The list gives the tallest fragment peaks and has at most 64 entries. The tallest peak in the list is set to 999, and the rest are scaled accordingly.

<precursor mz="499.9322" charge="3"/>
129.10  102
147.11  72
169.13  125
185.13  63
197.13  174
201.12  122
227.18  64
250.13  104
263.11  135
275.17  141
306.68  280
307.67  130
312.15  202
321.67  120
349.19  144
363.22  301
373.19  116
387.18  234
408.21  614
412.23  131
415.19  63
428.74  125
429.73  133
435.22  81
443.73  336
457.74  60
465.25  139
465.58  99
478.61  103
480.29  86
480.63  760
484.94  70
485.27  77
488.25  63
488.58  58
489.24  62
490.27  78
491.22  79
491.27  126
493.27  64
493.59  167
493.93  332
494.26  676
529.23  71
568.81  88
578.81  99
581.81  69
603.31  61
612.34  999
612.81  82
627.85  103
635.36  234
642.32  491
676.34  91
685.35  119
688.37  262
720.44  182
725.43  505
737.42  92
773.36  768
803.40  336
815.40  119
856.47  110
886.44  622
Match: NERELMLISHQK [almost certain]
Modified residues: none; Molecular formula: C63H108N20O20S; Intensity explained: 56%; Bond coverage: 9 of 11; Neutral mass: 1496.775 Da; Order taken from the database: N1-E2, R3-E4
Annotated peaks:
129.10  102 (y1-H2O)
147.11  72 (y1)
169.13  125 (unknown)
185.13  63 (unknown)
197.13  174 (unknown)
201.12  122 (IS internal)
227.18  64 (LI internal)
250.13  104 (y4++)
263.11  135 (unknown)
275.17  141 (y2)
306.68  280 (y5++)
307.67  130 (unknown)
312.15  202 (unknown)
321.67  120 (b5++)
349.19  144 (unknown)
363.22  301 (y6++)
373.19  116 (unknown)
387.18  234 (b6++)
408.21  614 (unknown)
412.23  131 (y3)
415.19  63 (ERE internal)
428.74  125 (y7++)
429.73  133 (unknown)
435.22  81 (b7-NH3++)
443.73  336 (b7++)
457.74  60 (unknown)
465.25  139 (unknown)
465.58  99 (unknown)
478.61  103 (unknown)
480.29  86 (unknown)
480.63  760 (unknown)
484.94  70 (unknown)
485.27  77 (unknown)
488.25  63 (unknown)
488.58  58 (unknown)
489.24  62 (unknown)
490.27  78 (unknown)
491.22  79 (unknown)
491.27  126 (unknown)
493.27  64 (unknown)
493.59  167 (unknown)
493.93  332 (p-H2O+++)
494.26  676 (p-NH3+++)
529.23  71 (b4)
568.81  88 (unknown)
578.81  99 (unknown)
581.81  69 (unknown)
603.31  61 (b10-H2O++)
612.34  999 (y5)
612.81  82 (unknown)
627.85  103 (y10++)
635.36  234 (unknown)
642.32  491 (b5)
676.34  91 (b11++)
685.35  119 (unknown)
688.37  262 (unknown)
720.44  182 (unknown)
725.43  505 (y6)
737.42  92 (unknown)
773.36  768 (b6)
803.40  336 (unknown)
815.40  119 (unknown)
856.47  110 (y7)
886.44  622 (b7)

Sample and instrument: Experimental condition: run type: standard. The spectra were recorded with HCD fragmentation. No biological sample was used; the peptides were synthesised.